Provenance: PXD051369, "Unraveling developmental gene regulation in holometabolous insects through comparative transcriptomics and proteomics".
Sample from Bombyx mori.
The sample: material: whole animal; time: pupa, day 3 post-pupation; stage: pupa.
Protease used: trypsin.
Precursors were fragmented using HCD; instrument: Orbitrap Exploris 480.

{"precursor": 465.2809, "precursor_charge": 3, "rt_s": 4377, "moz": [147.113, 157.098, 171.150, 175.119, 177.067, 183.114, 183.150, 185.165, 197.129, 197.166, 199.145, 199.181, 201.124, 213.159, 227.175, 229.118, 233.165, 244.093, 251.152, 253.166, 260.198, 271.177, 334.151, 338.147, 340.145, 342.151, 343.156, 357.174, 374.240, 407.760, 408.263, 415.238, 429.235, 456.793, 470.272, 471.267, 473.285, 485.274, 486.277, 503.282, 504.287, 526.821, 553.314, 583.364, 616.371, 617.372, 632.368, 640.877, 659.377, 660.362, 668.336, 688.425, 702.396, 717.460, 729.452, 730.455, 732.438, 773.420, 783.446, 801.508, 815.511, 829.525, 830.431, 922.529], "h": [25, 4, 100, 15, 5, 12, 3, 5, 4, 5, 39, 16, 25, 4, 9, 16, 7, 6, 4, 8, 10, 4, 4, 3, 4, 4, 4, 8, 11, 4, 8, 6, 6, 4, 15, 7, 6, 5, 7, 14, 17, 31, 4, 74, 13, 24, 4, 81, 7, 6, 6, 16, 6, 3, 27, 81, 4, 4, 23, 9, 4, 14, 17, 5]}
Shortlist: {"LDIIRPNVGQIR": "99%"}
Modified residues: none
Chemical formula: C61H108N20O17
Error: +0.5 ppm
Backbone bonds with an ion: 7 of 11
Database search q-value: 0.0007
Residues the ladder does not order: P6-V8, G9-I11
Peak identities:
m/z 175.119: y1
m/z 201.124: a2
m/z 229.118: b2
m/z 271.177: y2-NH3
m/z 470.272: y8++
m/z 473.285: y4
m/z 526.821: y9++
m/z 583.364: y10++
m/z 632.368: y11-NH3++
m/z 640.877: y11++
m/z 783.446: y7
m/z 922.529: y8-NH3
Likely co-fragmented peptide: VVLIENLK/2 at m/z 464.30, with y1 147.113, b2 199.145, y2 260.198, y3 374.240, y4 503.282, y5 616.371, y6 729.452